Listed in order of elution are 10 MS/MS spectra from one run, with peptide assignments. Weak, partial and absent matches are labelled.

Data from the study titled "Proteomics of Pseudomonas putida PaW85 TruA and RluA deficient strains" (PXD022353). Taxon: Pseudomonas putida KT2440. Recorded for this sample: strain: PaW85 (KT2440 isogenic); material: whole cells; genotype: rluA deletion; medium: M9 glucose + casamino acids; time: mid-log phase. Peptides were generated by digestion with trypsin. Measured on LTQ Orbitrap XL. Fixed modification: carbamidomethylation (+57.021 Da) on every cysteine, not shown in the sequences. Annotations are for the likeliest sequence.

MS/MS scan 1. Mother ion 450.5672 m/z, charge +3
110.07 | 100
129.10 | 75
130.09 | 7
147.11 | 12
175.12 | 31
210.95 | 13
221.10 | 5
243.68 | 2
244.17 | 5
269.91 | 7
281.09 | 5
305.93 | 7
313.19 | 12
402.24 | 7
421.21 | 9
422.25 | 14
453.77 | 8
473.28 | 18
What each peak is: no assignments
Call: no confident match
Neutral mass: 1348.680 Da

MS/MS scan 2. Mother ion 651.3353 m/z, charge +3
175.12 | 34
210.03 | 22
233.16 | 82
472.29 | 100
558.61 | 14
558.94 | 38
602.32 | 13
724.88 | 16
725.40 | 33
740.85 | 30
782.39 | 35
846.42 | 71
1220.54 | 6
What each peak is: y(1) (175.12); y(4) (472.29); y(12)^2+ (724.88); y(13)^2+ (782.39); y(14)^2+ (846.42); b(12)^2+ (740.85); y(7)-18 (725.40); a(2) (233.16)
Call: FIQDKEYERVGDPVTR
Estimated probability: 90%
Bond coverage: 5 of 15; From protein: Alginate biosynthesis transcriptional regulatory protein AlgB (algB, Q88RJ6); Protein's organism: Pseudomonas putida; Neutral mass: 1950.984 Da

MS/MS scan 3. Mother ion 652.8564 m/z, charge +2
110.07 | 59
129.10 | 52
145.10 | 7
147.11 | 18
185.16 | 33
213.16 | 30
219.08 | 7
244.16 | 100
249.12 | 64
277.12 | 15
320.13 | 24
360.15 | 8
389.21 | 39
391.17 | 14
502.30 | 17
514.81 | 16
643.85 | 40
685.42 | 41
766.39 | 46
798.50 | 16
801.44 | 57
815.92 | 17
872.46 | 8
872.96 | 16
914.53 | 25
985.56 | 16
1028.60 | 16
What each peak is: y(1) (147.11); y(2) (244.16); y(6) (685.42); y(7) (798.50); y(9) (1028.60); y(9)^2+ (514.81); b(2) (277.12); y(1)-18 (129.10); b(3)-18 (360.15); a(2) (249.12); precursor-18^2+ (643.85)
Call: EFTEIAKELPK
Estimated probability: 85%
Bond coverage: 5 of 10; From protein: Probable periplasmic serine endoprotease DegP-like (Pput_4291, A5W8F5); Protein's organism: Pseudomonas putida; Neutral mass: 1303.698 Da

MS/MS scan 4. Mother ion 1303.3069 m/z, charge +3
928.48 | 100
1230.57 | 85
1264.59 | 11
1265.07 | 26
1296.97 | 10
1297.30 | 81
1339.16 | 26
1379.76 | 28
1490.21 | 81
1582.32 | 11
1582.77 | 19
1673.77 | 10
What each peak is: no assignments
Call: no reliable match
Neutral mass: 3906.899 Da

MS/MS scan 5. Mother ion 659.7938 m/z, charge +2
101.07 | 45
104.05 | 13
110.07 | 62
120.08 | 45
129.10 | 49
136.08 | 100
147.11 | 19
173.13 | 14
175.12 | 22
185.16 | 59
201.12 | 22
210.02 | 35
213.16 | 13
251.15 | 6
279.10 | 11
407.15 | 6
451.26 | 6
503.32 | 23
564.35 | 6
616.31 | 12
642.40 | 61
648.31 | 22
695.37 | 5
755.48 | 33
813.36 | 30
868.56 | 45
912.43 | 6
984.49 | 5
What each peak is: y(1) (147.11); y(6) (813.36); y(7) (912.43); b(2) (279.10); b(3) (407.15); y(1)-18 (129.10); Imm-Q (101.07); Imm-M (104.05); Imm-F (120.08); Imm-Y (136.08)
Call: YDQVMDFSWK
Estimated probability: 75%
Neutral mass: 1317.573 Da
Probably co-isolated: TVLHLIPSGILR, 2+, precursor 659.91. Ions: y(1) (175.12); b(2) (201.12); b(4) (451.26); b(5) (564.35); y(6) (642.40); y(7) (755.48); y(8) (868.56)

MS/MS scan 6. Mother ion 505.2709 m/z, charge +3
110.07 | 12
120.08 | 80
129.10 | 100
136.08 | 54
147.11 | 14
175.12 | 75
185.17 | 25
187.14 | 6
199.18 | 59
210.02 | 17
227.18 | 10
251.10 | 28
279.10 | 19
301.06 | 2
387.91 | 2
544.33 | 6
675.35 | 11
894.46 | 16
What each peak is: no assignments
Call: unknown
Neutral mass: 1512.791 Da

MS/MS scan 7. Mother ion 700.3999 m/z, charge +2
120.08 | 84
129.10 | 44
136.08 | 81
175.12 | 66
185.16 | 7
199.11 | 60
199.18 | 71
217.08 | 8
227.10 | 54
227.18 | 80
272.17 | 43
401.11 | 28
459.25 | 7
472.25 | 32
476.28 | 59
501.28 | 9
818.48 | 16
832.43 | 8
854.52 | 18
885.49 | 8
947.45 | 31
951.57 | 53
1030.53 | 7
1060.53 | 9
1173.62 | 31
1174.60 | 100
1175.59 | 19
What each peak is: y(1) (175.12); y(7) (832.43); y(8) (947.45); y(9) (1060.53); y(10) (1173.62); b(2) (227.18); a(2) (199.18)
Call: LILLDSAALEWR
Estimated probability: 90%
Bond coverage: 5 of 11; From protein: ABC transporter substrate-binding protein (PP_4172, Q88FC6); Protein's organism: Pseudomonas putida; Neutral mass: 1398.785 Da

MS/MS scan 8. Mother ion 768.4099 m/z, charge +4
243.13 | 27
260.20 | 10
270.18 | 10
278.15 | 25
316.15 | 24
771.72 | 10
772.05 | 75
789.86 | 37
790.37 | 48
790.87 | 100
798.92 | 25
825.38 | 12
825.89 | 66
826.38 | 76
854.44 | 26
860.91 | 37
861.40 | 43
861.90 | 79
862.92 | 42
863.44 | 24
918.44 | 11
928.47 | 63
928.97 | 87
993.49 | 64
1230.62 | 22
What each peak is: no assignments
Call: no reliable match
Neutral mass: 3069.610 Da

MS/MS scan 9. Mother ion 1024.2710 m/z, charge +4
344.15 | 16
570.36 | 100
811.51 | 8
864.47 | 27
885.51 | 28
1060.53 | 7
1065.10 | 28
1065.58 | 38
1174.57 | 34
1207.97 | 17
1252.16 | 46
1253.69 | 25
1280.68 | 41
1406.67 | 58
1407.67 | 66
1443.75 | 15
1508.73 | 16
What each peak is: no assignments
Call: no reliable match
Neutral mass: 4093.055 Da

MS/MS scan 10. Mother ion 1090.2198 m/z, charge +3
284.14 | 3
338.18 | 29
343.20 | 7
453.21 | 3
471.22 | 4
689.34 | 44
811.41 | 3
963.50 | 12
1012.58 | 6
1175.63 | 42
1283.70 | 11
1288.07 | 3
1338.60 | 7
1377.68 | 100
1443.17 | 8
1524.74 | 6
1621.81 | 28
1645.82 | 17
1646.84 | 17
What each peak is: no assignments
Call: none found
Neutral mass: 3267.638 Da